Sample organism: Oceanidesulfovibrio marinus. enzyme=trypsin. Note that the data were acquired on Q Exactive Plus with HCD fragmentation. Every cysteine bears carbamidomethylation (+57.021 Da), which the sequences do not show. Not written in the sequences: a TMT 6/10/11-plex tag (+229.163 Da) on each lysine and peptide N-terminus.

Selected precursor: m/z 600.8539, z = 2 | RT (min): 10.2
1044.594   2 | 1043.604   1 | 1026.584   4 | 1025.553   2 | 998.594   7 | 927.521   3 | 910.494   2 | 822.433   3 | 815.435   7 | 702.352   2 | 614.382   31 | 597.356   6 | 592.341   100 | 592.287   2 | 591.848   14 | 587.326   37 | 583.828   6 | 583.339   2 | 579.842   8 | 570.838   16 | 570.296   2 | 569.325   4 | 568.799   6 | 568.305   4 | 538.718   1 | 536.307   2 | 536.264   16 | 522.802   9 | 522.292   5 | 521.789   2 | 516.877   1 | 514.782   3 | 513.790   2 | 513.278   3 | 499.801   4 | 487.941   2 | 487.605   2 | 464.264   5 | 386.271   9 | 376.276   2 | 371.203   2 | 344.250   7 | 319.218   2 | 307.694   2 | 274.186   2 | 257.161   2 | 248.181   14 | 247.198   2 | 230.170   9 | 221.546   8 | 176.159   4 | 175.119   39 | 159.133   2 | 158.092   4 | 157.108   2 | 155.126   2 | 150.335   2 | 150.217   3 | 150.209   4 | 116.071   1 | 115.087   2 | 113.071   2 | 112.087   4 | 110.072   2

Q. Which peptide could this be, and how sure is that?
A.
1. RLDQANVR, highly likely

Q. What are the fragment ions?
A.
112.087  Imm-R-NH3
157.108  y1-H2O+
158.092  y1-NH3+
175.119  y1+
230.170  whole tag
257.161  y2-NH3+
274.186  y2+
371.203  y3-NH3+
386.271  b1+
464.264  b6++
570.296  y5-NH3+
587.326  y5+
591.848  precursor-H2O++
592.341  precursor-NH3++
597.356  b3-NH3+
614.382  b3+
702.352  y6+
815.435  y7+
910.494  b6-NH3+
927.521  b6+
998.594  a7+
1026.584  b7+

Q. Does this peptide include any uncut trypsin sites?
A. Number missed: 1, directly after R1.

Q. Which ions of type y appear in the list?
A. y1, y2, y5, y6 and y7.

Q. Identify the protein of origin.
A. Sensory/regulatory protein RpfC (DQK91_00785, A0A6P1ZMH7), residues 181 to 188; the same sequence is also encoded elsewhere (other genes: 1).